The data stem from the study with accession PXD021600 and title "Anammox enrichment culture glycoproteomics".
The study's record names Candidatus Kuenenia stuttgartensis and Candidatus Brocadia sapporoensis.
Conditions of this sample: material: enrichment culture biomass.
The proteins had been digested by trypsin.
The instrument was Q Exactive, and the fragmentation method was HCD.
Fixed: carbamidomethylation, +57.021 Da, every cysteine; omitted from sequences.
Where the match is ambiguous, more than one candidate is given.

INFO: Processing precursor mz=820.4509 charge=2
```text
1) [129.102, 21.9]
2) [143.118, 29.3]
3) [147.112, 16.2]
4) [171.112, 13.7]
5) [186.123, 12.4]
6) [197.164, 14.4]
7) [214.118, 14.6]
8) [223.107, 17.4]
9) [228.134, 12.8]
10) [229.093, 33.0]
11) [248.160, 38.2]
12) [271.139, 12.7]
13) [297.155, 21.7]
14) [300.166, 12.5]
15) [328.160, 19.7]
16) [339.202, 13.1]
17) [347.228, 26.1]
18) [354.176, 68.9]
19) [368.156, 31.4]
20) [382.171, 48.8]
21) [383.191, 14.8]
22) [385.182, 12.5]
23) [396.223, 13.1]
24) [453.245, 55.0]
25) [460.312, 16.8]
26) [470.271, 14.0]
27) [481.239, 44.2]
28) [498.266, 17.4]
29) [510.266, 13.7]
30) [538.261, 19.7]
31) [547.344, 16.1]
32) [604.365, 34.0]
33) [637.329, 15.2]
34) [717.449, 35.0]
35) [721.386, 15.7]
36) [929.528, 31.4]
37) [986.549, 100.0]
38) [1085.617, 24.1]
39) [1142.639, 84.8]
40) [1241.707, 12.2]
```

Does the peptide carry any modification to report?
No modification to report.

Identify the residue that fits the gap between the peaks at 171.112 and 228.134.
Spacing 57.022 -> glycine (G), residue mass 57.021.

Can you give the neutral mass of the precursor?
Neutral mass = 2 × (m/z − 1.00728) = 1638.887 Da.

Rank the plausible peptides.
GLGGNVGVGPDLGSIVTK (confidence 99%)

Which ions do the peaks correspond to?
y1-H2O: 129.102
a2: 143.118
y1: 147.112
b2: 171.112
NV-CO internal: 186.123
NV internal: 214.118
b3: 228.134
GGN internal: 229.093
y2: 248.160
GNV internal: 271.139
GGNV internal: 328.160
y3: 347.228
b5-NH3: 382.171
GPDL internal: 383.191
y4: 460.312
a6: 470.271
b6-NH3: 481.239
b6: 498.266
b7-NH3: 538.261
y5: 547.344
y6: 604.365
b8-NH3: 637.329
y7: 717.449
y9: 929.528
y10: 986.549
y11: 1085.617
y12: 1142.639
y13: 1241.707

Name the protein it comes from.
Hypothetical (Tetraheme) protein (KSMBR1_1463, Q1PZE9, Kuenenia stuttgartiensis), residues 176 to 193; number of other genes with the same peptide: 1.

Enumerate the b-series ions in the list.
b2, b3 and b6.

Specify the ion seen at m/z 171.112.
m/z 171.112 is identified as b2, representing the first 2 residues (GL), charge 1+.

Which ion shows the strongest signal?
At m/z 986.549 the ion is y10, which denotes the last 10 residues (GPDLGSIVTK), charge 1+.